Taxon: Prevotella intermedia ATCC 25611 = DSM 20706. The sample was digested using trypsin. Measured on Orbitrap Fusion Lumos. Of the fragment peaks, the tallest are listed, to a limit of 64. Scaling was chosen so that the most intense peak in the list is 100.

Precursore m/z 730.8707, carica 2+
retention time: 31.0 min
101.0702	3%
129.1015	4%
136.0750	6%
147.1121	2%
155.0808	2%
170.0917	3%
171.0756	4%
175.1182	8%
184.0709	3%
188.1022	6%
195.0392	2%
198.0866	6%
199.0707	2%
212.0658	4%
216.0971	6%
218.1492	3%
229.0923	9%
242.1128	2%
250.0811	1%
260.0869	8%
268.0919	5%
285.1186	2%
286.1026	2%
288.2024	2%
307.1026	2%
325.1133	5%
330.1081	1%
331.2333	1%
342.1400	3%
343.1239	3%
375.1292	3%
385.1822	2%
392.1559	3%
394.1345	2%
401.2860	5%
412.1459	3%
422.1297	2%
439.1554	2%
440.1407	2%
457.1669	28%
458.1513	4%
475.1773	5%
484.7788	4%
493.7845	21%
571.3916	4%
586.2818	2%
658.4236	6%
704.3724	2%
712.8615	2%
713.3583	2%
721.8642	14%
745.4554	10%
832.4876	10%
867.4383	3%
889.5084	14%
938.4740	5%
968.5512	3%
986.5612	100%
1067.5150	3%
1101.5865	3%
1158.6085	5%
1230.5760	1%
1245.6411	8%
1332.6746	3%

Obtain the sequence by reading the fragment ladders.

With a charge of 2+, the precursor at m/z 730.8707 amounts to 1459.727 Da as a neutral molecule.

y-ion ladder, read starting at the C-terminus, from H2O plus a proton (19.018):
y1 175.1182: +156.1004 = R
y2 288.2024: +113.0842 = L/I
y3 401.2860: +113.0836 = L/I
y5 571.3916: +170.1056 = tentatively A + V, or G + L/I, order unknown
y6 658.4236: +87.0320 = S
y7 745.4554: +87.0318 = S
y8 832.4876: +87.0322 = S
y9 889.5084: +57.0208 = G
y10 986.5612: +97.0528 = P
y11 1101.5865: +115.0253 = D
y12 1158.6085: +57.0220 = G
y13 1245.6411: +87.0326 = S
y14 1332.6746: +87.0335 = S
Going from the last y ion to the whole peptide (MH+): 128.06 = Q

Reading from the N-terminal end, the b series starts at a proton (1.007):
b2 216.0971: +215.0898 = tentatively N + T, or Q + S, order unknown
b 475.1773: +259.0802 = tentatively C(+57.02) + V, or M + Q, order unknown

Combined: QSSGDPGSSS(170.1056 Da)LLR. These steps give only the mass of each gap. Read L as L or I.

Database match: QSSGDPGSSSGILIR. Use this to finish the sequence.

GI accounts for the 170.1056 gap (calc. 170.106).
The whole peptide comes to 1459.727 Da, against 1459.727 measured.

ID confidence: 99%
Peak identities:
y10 986.5612
b5-18 457.1669
y10^2 493.7845
y9 889.5084
parent-18^2 721.8642
y7 745.4554
y8 832.4876
SGD internal 260.0869
y13 1245.6411
y1 175.1182
b2 216.0971
b2-18 198.0866
y6 658.4236
a2 188.1022
b5 475.1773
y12 1158.6085
y3 401.2860
b5-17 458.1513
y10-18^2 484.7788
y5 571.3916
y10-18 968.5512
b4-18 342.1400
y11 1101.5865
b4-17 343.1239
y14 1332.6746
a1 101.0702
b2-17 199.0707
PGS internal 242.1128
b3-17 286.1026
y2 288.2024
b3-18 285.1186
PG internal 155.0808